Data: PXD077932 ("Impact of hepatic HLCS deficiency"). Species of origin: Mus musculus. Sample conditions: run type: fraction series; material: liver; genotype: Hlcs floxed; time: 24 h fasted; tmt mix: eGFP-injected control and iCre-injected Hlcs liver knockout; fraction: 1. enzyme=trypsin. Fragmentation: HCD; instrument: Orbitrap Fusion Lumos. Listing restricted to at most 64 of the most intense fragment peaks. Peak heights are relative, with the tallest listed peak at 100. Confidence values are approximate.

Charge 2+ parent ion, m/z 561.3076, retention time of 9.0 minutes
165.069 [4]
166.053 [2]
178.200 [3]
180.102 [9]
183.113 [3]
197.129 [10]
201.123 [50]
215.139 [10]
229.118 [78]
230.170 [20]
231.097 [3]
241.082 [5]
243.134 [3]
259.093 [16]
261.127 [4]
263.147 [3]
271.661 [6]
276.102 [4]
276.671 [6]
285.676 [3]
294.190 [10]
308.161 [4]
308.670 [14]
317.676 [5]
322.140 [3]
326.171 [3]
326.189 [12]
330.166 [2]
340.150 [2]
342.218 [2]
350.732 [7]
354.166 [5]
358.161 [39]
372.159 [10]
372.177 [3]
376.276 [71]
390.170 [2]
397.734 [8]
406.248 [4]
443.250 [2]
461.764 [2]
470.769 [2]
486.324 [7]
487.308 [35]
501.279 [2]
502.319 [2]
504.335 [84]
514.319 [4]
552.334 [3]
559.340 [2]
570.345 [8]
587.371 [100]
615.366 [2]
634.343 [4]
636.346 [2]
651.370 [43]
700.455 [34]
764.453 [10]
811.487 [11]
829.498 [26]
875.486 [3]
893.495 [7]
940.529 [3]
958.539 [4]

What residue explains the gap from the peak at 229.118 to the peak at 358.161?
Delta = 129.043; match: glutamate (E) (residue mass 129.043).

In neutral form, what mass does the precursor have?
1120.601 Da = 2 × (m/z − 1.00728).

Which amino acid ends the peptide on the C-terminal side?
K, lysine.

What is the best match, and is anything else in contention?
1) VEEIM[+15.9949]QK[+229.1629], 99%

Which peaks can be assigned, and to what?
376.28: y1
504.34: y2
651.37: y3
764.45: y4
893.50: y5
229.12: b2
358.16: b3
486.32: y2-H2O
487.31: y2-NH3
587.37: y3-CH4SO
634.34: y3-NH3
700.46: y4-CH4SO
829.50: y5-CH4SO
875.49: y5-H2O
958.54: y6-CH4SO
340.15: b3-H2O
201.12: a2
330.17: a3
215.14: int(EI-CO)
231.10: int(EE-CO)
241.08: int(EE-H2O)
243.13: int(EI)
259.09: int(EE)
261.13: int(IM[+15.9949])
276.10: int(M[+15.9949]Q)
354.17: int(EEI-H2O)
372.16: int(EIM[+15.9949]-H2O)
372.18: int(EEI)
390.17: int(EIM[+15.9949])
230.17: whole tag

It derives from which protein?
Protein phosphatase 1B (Ppm1b, P36993), residues 320 to 326.